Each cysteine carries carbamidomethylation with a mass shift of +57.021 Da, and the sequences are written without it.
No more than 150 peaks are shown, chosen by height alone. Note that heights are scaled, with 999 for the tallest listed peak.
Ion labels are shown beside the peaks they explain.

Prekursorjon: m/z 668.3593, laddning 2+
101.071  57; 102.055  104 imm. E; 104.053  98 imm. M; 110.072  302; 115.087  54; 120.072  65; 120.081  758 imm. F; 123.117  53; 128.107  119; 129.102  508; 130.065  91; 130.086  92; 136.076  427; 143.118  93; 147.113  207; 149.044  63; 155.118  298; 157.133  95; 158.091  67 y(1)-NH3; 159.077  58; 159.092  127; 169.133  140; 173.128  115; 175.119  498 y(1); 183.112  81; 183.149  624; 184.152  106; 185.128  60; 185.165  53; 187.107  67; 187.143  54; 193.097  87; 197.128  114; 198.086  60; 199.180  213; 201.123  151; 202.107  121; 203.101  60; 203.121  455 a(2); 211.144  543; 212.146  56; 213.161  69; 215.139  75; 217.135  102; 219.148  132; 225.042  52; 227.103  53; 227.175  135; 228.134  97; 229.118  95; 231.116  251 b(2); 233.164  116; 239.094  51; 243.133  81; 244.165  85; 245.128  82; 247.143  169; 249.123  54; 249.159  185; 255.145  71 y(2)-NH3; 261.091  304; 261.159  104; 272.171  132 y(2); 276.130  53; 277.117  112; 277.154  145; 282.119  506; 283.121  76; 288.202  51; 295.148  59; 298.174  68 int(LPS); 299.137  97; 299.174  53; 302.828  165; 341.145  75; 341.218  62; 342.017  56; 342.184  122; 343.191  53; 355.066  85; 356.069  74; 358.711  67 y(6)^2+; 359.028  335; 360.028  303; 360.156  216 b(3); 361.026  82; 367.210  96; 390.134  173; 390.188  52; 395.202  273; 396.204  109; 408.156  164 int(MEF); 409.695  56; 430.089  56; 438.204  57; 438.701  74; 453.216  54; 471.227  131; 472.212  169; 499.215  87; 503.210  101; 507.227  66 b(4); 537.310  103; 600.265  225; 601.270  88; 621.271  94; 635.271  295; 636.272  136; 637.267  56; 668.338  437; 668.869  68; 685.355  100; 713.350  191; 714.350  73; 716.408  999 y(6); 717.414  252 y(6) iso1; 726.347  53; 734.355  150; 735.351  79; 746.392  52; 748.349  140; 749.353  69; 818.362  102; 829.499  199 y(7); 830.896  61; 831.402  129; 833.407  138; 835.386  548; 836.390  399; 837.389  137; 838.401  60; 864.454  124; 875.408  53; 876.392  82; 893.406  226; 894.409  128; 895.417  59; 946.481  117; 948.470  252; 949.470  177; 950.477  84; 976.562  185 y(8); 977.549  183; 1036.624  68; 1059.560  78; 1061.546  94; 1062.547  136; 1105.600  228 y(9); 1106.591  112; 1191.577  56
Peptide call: VMEFLPSLFPR (confidence 99%)
Elemental formula: C64H98N14O15S | Calculated mass: 1334.7057 Da | Explained intensity: 22% | Backbone bonds with an ion: 6 of 10 | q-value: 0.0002 | From protein: DNA helicase B (Helb, Q6NVF4) | Organism: Mus musculus | Neutral mass: 1334.704 Da
Further peaks fit a co-eluting peptide: GSHIPENTGIPLMEELISIYCHR (4+), giving b(3) 282.119, b(4) 395.202, y(4) 635.271, y(6) 835.386, b(8) 836.390, b(9) 893.406, y(7) 948.470

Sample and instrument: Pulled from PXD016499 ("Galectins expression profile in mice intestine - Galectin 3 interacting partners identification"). Taxonomy: Mus musculus. Recorded for this sample: strain: C57BL/6; material: jejunum enterocytes. The enzyme used for digestion was trypsin. Which fragmentation method? HCD.